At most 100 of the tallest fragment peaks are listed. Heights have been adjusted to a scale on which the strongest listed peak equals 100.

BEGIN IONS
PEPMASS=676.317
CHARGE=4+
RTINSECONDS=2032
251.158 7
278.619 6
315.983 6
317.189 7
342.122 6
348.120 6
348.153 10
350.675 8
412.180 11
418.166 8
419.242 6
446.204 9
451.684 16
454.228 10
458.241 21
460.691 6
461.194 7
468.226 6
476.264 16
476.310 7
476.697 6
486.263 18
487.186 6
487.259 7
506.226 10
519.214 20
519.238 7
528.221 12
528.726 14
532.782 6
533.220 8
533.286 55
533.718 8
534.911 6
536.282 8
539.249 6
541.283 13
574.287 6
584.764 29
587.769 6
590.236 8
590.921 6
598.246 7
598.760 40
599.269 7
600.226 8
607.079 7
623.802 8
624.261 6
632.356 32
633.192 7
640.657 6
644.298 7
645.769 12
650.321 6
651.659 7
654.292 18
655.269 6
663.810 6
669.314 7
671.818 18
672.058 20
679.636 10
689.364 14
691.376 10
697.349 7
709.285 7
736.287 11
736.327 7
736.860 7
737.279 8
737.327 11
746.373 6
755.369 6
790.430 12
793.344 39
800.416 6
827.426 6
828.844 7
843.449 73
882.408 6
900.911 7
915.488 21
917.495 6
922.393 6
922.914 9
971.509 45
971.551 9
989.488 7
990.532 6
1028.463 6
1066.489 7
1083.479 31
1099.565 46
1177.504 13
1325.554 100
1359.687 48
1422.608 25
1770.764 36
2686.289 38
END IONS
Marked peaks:
b11: 1325.554
y9-H2O: 843.449
y5: 533.286
y14-H2O: 1359.687
y12-H2O: 1099.565
y11-H2O: 971.509
b10 2+: 598.760
b13 2+: 793.344
b15: 1770.764
y6: 632.356
b12: 1422.608
y10-NH3 2+: 458.241
y10-NH3: 915.488
precursor-NH3 4+: 672.058
precursor-H2O 4+: 671.818
y11-H2O 2+: 486.263
y4: 476.264
b8-H2O 2+: 451.684
y7: 689.364
y8: 790.430
b6: 736.287
PSY internal: 348.153
PYQG internal: 446.204
b9-H2O 2+: 533.220
b9-H2O 2+ iso1: 533.718
b8 2+ iso1: 461.194
b8 2+: 460.691
y3: 419.242
b15 3+: 590.921
b3: 348.120
Proposed peptide: MESHNHPSYIEPYQGAATGVGGIMR
How sure: 99%
Competing matches: none in contention
From protein: Phosphoribosylformylglycinamidine synthase subunit PurL (purL, Q9A5F0) | Position in protein: 95-119 | Residues the ladder does not order: M1-S3, H4-H6, P7-S8, Y9-I10, Q14-G15, I23-R25

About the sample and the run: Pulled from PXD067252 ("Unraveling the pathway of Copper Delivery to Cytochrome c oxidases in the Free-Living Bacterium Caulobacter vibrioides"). Organism(s): Caulobacter vibrioides NA1000. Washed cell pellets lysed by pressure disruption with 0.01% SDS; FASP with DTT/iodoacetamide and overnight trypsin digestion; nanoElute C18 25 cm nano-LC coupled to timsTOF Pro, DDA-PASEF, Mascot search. Experimental condition: strain: NA1000; material: whole cells. Cleaved with trypsin. Spectra from timsTOF Pro.